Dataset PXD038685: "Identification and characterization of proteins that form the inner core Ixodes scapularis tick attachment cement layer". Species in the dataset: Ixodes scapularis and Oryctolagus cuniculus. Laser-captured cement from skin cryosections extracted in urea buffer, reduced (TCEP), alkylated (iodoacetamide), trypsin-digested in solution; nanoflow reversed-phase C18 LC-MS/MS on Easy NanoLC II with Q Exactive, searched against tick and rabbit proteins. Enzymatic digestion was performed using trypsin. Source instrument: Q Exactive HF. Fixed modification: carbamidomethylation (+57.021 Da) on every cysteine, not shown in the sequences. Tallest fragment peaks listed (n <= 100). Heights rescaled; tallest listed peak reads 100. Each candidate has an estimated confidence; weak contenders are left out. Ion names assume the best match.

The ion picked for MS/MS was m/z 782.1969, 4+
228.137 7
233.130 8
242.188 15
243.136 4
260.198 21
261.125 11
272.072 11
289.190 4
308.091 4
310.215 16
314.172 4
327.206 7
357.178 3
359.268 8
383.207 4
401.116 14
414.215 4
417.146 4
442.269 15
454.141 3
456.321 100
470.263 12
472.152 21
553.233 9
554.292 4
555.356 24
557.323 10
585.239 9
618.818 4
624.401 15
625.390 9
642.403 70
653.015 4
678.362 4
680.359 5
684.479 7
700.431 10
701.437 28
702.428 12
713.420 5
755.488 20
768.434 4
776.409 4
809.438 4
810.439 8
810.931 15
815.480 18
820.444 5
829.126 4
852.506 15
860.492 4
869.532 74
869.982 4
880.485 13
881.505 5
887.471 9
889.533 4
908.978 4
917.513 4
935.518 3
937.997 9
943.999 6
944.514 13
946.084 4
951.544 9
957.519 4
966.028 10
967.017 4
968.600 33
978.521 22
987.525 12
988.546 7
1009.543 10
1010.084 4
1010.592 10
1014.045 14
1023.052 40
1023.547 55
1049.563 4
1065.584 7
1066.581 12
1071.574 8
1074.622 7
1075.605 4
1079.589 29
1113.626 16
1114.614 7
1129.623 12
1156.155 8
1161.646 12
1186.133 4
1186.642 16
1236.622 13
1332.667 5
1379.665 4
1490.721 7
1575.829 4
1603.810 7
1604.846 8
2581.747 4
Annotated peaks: y2+ at 260.198, y3+ at 359.268, y4+ at 456.321, y5+ at 642.403, y6+ at 755.488, y7+ at 869.532, y8+ at 968.600, y18++ at 1010.084, y19++ at 1074.622, y20++ at 1156.155, b2+ at 242.188, b4+ at 442.269, b5+ at 555.356, b7+ at 815.480, b9++ at 554.292, b10+ at 1236.622, b10++ at 618.818, b13++ at 810.439, b15++ at 887.471, b16++ at 943.999, b17++ at 987.525, b18++ at 1023.052, b19++ at 1079.589, b21++ at 1186.133, y7-NH3+ at 852.506, b11-NH3+ at 1332.667, b18-H2O++ at 1014.045, internal IN at 228.137, internal PY-CO at 233.130, internal EL at 243.136, internal PY at 261.125, internal PVL at 310.215, internal AEL at 314.172, internal LVN at 327.206, internal EIN at 357.178, internal NLW at 414.215, internal PYYE at 553.233, b18++ isotope at 1023.547
Top candidate: LKAELPYYEEINRPGISALVNLWPVLK
Chance of being right: 99%
PTMs: none
Error: +8.3 ppm
Backbone bonds with an ion: 19 of 26
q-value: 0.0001
Order not fixed by the main ion series: L1-K2, A3-E4, P6-Y7, I11-R13, P14-G15, L26-K27